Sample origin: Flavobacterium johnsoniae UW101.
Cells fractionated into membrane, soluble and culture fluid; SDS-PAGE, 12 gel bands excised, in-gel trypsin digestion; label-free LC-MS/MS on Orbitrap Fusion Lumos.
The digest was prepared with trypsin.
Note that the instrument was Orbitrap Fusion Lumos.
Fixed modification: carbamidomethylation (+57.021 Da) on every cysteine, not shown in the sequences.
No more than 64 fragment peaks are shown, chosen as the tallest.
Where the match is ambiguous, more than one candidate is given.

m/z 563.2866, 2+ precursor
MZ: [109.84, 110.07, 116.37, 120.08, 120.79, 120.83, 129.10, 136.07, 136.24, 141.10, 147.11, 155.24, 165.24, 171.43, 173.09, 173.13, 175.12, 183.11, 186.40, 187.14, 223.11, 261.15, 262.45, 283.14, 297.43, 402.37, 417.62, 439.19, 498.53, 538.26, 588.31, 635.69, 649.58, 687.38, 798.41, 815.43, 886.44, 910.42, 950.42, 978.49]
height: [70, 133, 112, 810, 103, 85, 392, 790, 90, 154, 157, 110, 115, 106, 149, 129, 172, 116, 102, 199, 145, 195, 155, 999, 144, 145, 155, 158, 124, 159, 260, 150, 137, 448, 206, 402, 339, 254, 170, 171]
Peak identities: y1 (147.11), y2 (261.15), y5 (588.31), y6 (687.38), y7 (815.43), y8 (978.49), b3 (439.19), b4 (538.26), y1-H2O (129.10), y7-NH3 (798.41), a2 (283.14), imm F (120.08), imm Y (136.07)
Ranking:
#1 FYQVNNVNK (confidence 0.99)
Modifications: none | Elemental formula: C51H76N14O15 | Calculated monoisotopic mass: 1124.5615 Da | Bond coverage: 6 of 8 | Observed mass: 1124.559 Da | Residues the ladder does not order: N5-V7